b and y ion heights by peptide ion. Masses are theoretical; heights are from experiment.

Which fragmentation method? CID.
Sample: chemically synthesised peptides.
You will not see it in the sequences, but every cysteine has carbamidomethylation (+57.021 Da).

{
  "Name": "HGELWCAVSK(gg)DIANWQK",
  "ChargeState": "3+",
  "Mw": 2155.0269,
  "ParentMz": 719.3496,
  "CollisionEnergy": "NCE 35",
  "msms": [[275.17, 6, "y2"], [288.15, 4, "y4++"], [312.15, 6, "b5++"], [324.13, 5, "b3"], [392.17, 6, "b6++"], [427.68, 10, "b7++"], [437.21, 12, "b4"], [437.72, 4, "y7++"], [461.25, 18, "y3"], [477.22, 5, "b8++"], [520.73, 7, "b9++"], [558.79, 25, "y8++"], [575.29, 37, "y4"], [602.31, 49, "y9++"], [623.29, 23, "b5"], [641.80, 7, "b10++"], [646.33, 54, "y5"], [651.84, 15, "y10++"], [687.36, 10, "y11++"], [699.32, 16, "b11++"], [755.86, 4, "b12++"], [759.41, 30, "y6"], [767.38, 8, "y12++"], [783.32, 30, "b6"], [791.38, 6, "b13++"], [848.40, 9, "b14++"], [854.36, 55, "b7"], [860.42, 13, "y13++"], [874.44, 56, "y7"], [916.96, 9, "y14++"], [941.44, 13, "b15++"], [953.43, 100, "b8"], [981.48, 11, "y15++"], [1005.47, 9, "b16++"], [1009.99, 12, "y16++"], [1040.46, 18, "b9"], [1116.58, 9, "y8"], [1203.61, 31, "y9"], [1302.68, 5, "y10"], [1373.72, 2, "y11"]]
}

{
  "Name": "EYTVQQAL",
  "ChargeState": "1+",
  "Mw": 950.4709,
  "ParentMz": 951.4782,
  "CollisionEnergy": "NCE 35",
  "msms": [[331.20, 2, "y3"], [394.16, 2, "b3"], [459.26, 21, "y4"], [493.23, 8, "b4"], [558.32, 8, "y5"], [621.29, 15, "b5"], [659.37, 10, "y6"], [749.35, 34, "b6"], [820.38, 100, "b7"], [822.44, 1, "y7"]]
}

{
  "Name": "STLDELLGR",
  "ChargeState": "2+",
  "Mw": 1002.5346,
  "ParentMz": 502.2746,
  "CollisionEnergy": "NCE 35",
  "msms": [[175.12, 6, "y1"], [189.09, 39, "b2"], [229.66, 2, "y4++"], [232.14, 68, "y2"], [294.18, 2, "y5++"], [302.17, 14, "b3"], [345.22, 45, "y3"], [351.69, 8, "y6++"], [408.23, 48, "y7++"], [417.20, 29, "b4"], [458.31, 52, "y4"], [458.76, 15, "y8++"], [546.24, 14, "b5"], [587.35, 27, "y5"], [659.32, 18, "b6"], [702.38, 76, "y6"], [772.41, 37, "b7"], [815.46, 100, "y7"], [829.43, 3, "b8"]]
}

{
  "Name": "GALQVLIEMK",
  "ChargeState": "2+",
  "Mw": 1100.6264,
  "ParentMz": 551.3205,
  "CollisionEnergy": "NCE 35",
  "msms": [[242.15, 24, "b3"], [278.15, 19, "y2"], [370.21, 14, "b4"], [407.20, 97, "y3"], [430.75, 11, "y7++"], [469.28, 39, "b5"], [487.29, 71, "y8++"], [520.28, 75, "y4"], [522.81, 2, "y9++"], [582.36, 57, "b6"], [633.36, 67, "y5"], [695.45, 100, "b7"], [732.43, 59, "y6"], [824.49, 27, "b8"], [860.49, 46, "y7"], [955.53, 35, "b9"], [973.58, 5, "y8"]]
}

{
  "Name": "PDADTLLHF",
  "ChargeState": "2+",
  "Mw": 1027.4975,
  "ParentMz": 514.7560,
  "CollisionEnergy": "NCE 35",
  "msms": [[166.09, 3, "y1"], [213.09, 30, "b2"], [284.12, 12, "b3"], [303.15, 35, "y2"], [399.15, 38, "b4"], [408.72, 2, "y7++"], [416.23, 14, "y3"], [432.22, 100, "b8++"], [466.23, 1, "y8++"], [500.20, 6, "b5"], [529.31, 8, "y4"], [613.28, 11, "b6"], [630.36, 29, "y5"], [726.37, 25, "b7"], [745.39, 21, "y6"], [816.43, 56, "y7"], [863.43, 6, "b8"], [931.45, 29, "y8"]]
}

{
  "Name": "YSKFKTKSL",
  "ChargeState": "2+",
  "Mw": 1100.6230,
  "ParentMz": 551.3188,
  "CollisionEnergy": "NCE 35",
  "msms": [[219.13, 16, "y2"], [251.10, 9, "b2"], [347.23, 8, "y3"], [362.22, 2, "y6++"], [379.20, 12, "b3"], [426.27, 84, "y7++"], [442.26, 100, "b7++"], [448.28, 18, "y4"], [469.79, 57, "y8++"], [485.77, 54, "b8++"], [526.27, 30, "b4"], [576.37, 29, "y5"], [654.36, 15, "b5"], [723.44, 81, "y6"], [755.41, 8, "b6"], [851.53, 25, "y7"], [883.50, 29, "b7"], [938.57, 7, "y8"]]
}

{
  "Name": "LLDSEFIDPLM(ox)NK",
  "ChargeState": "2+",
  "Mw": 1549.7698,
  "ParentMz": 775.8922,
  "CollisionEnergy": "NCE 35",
  "msms": [[261.16, 3, "y2"], [342.20, 5, "b3"], [408.19, 9, "y3"], [429.23, 3, "b4"], [521.28, 2, "y4"], [558.28, 12, "b5"], [618.33, 80, "y5"], [662.81, 4, "y11++"], [705.35, 29, "b6"], [719.35, 2, "y12++"], [733.35, 100, "y6"], [818.43, 45, "b7"], [846.44, 34, "y7"], [933.46, 48, "b8"], [993.51, 50, "y8"], [1030.51, 2, "b9"], [1122.55, 7, "y9"], [1143.59, 8, "b10"], [1209.58, 7, "y10"], [1290.63, 7, "b11"], [1324.61, 12, "y11"], [1404.67, 2, "b12"]]
}

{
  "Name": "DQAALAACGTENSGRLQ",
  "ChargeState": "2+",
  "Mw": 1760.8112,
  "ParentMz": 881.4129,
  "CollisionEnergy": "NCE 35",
  "msms": [[260.16, 9, "y2"], [315.13, 9, "b3"], [386.17, 10, "b4"], [416.26, 11, "y3"], [473.28, 23, "y4"], [481.24, 4, "y9++"], [499.25, 21, "b5"], [560.32, 22, "y5"], [561.25, 6, "y10++"], [570.29, 29, "b6"], [641.33, 36, "b7"], [674.36, 34, "y6"], [688.83, 4, "y13++"], [724.35, 6, "y14++"], [751.84, 100, "b15++"], [759.87, 11, "y15++"], [801.36, 35, "b8"], [803.40, 28, "y7"], [808.38, 93, "b16++"], [823.90, 14, "y16++"], [858.38, 11, "b9"], [904.45, 14, "y8"], [959.43, 16, "b10"], [961.47, 55, "y9"], [1088.47, 15, "b11"], [1121.50, 63, "y10"], [1192.54, 67, "y11"], [1202.51, 15, "b12"], [1263.57, 59, "y12"], [1289.54, 18, "b13"], [1346.56, 10, "b14"], [1376.66, 18, "y13"], [1447.70, 7, "y14"], [1502.67, 45, "b15"], [1518.73, 6, "y15"], [1615.75, 13, "b16"]]
}

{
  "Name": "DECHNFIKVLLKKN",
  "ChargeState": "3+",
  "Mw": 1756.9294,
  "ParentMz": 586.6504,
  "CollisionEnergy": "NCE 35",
  "msms": [[245.08, 12, "b2"], [261.16, 12, "y2"], [271.59, 2, "b4++"], [308.21, 3, "y5++"], [357.75, 15, "y6++"], [389.25, 8, "y3"], [402.14, 3, "b6++"], [405.11, 7, "b3"], [421.79, 15, "y7++"], [458.68, 8, "b7++"], [478.34, 5, "y8++"], [502.33, 25, "y4"], [522.73, 7, "b8++"], [542.17, 27, "b4"], [551.87, 20, "y9++"], [572.27, 64, "b9++"], [608.89, 15, "y10++"], [615.42, 27, "y5"], [628.81, 15, "b10++"], [656.21, 7, "b5"], [677.42, 44, "y11++"], [685.35, 15, "b11++"], [714.49, 36, "y6"], [749.40, 58, "b12++"], [757.44, 100, "y12++"], [803.28, 19, "b6"], [813.45, 44, "b13++"], [821.96, 2, "y13++"], [842.58, 19, "y7"], [916.36, 54, "b7"], [1044.46, 5, "b8"], [1256.61, 3, "b10"], [1369.69, 3, "b11"]]
}

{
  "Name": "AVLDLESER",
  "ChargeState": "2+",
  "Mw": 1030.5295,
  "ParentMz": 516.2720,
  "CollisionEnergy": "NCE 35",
  "msms": [[171.11, 19, "b2"], [175.12, 6, "y1"], [260.62, 1, "y4++"], [284.20, 11, "b3"], [304.16, 4, "y2"], [317.16, 1, "y5++"], [391.19, 23, "y3"], [399.22, 21, "b4"], [431.22, 58, "y7++"], [480.75, 5, "y8++"], [633.32, 21, "y5"], [641.35, 13, "b6"], [728.38, 3, "b7"], [748.35, 52, "y6"], [857.43, 5, "b8"], [861.43, 100, "y7"]]
}

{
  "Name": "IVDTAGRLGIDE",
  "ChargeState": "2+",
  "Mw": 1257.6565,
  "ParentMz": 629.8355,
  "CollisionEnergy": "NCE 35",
  "msms": [[213.16, 11, "b2"], [263.09, 23, "y2"], [328.19, 9, "b3"], [357.20, 4, "b7++"], [376.17, 6, "y3"], [415.72, 7, "y8++"], [429.23, 10, "b4"], [433.19, 12, "y4"], [442.25, 9, "b9++"], [466.25, 7, "y9++"], [498.80, 22, "b10++"], [500.27, 29, "b5"], [523.76, 19, "y10++"], [546.28, 32, "y5"], [556.31, 100, "b11++"], [573.29, 17, "y11++"], [702.38, 7, "y6"], [713.39, 25, "b7"], [759.40, 74, "y7"], [826.48, 26, "b8"], [830.44, 30, "y8"], [883.50, 20, "b9"], [931.48, 15, "y9"], [996.58, 60, "b10"], [1046.51, 56, "y10"], [1111.61, 11, "b11"], [1145.58, 3, "y11"]]
}

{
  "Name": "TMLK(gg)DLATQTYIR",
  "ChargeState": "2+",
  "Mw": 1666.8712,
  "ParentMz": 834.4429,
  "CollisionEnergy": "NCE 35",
  "msms": [[288.20, 6, "y2"], [346.18, 4, "b3"], [451.27, 19, "y3"], [552.31, 37, "y4"], [588.32, 20, "b4"], [661.86, 43, "y10++"], [680.37, 32, "y5"], [703.34, 16, "b5"], [718.40, 79, "y11++"], [781.42, 90, "y6"], [783.92, 7, "y12++"], [816.43, 31, "b6"], [852.46, 78, "y7"], [887.47, 31, "b7"], [965.54, 44, "y8"], [988.51, 14, "b8"], [1080.57, 100, "y9"], [1116.57, 14, "b9"], [1217.62, 9, "b10"], [1322.71, 16, "y10"], [1380.68, 6, "b11"], [1435.79, 5, "y11"], [1493.77, 12, "b12"]]
}

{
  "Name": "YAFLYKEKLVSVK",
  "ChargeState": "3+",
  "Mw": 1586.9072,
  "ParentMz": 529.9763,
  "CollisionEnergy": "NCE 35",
  "msms": [[235.11, 10, "b2"], [333.21, 2, "y3"], [337.23, 4, "y6++"], [382.18, 5, "b3"], [432.28, 3, "y4"], [465.80, 3, "y8++"], [495.26, 2, "b4"], [545.37, 4, "y5"], [547.33, 10, "y9++"], [578.82, 2, "b9++"], [603.88, 15, "y10++"], [628.36, 1, "b10++"], [658.32, 1, "b5"], [673.46, 3, "y6"], [677.41, 100, "y11++"], [712.93, 21, "y12++"], [721.41, 3, "b12++"], [802.50, 2, "y7"], [930.60, 1, "y8"]]
}

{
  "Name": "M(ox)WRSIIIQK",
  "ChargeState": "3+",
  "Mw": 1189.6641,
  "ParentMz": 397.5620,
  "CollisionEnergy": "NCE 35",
  "msms": [[147.11, 3, "y1"], [194.63, 3, "y3++"], [251.17, 22, "y4++"], [275.17, 6, "y2"], [289.13, 6, "b4++"], [334.12, 3, "b2"], [345.67, 34, "b5++"], [388.26, 100, "y3"], [429.28, 25, "y7++"], [458.76, 6, "b7++"], [490.22, 3, "b3"], [501.34, 72, "y4"], [522.32, 25, "y8++"], [577.26, 3, "b4"], [690.34, 22, "b5"], [803.42, 6, "b6"]]
}